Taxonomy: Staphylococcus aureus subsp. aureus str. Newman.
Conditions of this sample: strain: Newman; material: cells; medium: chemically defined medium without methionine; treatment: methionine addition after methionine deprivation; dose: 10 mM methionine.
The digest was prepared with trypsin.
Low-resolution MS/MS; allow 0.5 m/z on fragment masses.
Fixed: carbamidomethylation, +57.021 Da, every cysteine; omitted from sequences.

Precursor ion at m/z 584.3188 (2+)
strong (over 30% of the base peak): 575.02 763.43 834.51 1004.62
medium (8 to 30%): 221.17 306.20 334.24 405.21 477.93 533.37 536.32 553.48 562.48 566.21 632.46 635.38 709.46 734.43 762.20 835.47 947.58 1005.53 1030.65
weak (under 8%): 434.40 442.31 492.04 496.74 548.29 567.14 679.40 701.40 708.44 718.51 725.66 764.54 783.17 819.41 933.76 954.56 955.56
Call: [Delta:H(2)C(2)]-HGIAMVVTGTR
Confidence in the match: 0.85
Mods: an acetaldehyde adduct on the N-terminus | Error: +0.0 ppm | Matched intensity: 68% | Backbone bonds with an ion: 7 of 10 | Protein: Bifunctional purine biosynthesis protein PurH (purH, A6QFT1) | Protein positions: 478-488 | Species: Staphylococcus aureus | Observed mass: 1166.623 Da | Order not shown by the fragments: T8-R11
Matched peaks: 221.17 (b2); 306.20 (a3); 334.24 (b3); 405.21 (b4); 434.40 (y4); 533.37 (y5); 536.32 (b5); 575.02 (prec-18^2); 632.46 (y6); 635.38 (b6); 734.43 (b7); 763.43 (y7); 764.54 (y7 M+1); 834.51 (y8); 947.58 (y9); 1004.62 (y10); 1005.53 (y10 M+1)